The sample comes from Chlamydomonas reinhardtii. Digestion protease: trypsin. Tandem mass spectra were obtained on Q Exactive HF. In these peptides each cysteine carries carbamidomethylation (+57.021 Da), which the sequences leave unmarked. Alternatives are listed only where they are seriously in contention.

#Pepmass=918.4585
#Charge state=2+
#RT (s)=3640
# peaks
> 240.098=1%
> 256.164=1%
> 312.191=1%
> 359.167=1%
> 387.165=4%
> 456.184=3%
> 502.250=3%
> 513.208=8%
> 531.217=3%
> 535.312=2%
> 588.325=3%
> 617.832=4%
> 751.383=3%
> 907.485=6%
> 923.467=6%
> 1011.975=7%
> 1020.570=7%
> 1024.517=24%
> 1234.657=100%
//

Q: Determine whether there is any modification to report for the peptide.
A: Yes, it carries cyclisation to pyroglutamate on the N-terminus.

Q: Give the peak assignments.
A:
240.098 b2
312.191 PLT internal
359.167 a3
387.165 b3
456.184 b4-H2O
513.208 b5-H2O
531.217 b5
588.325 y4
617.832 y10(2+)
751.383 y5
923.467 y7
1024.517 y8
1234.657 y10

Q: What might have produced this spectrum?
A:
  [Gln->pyro-Glu]-QQFSGAPLTATYHYLR - confident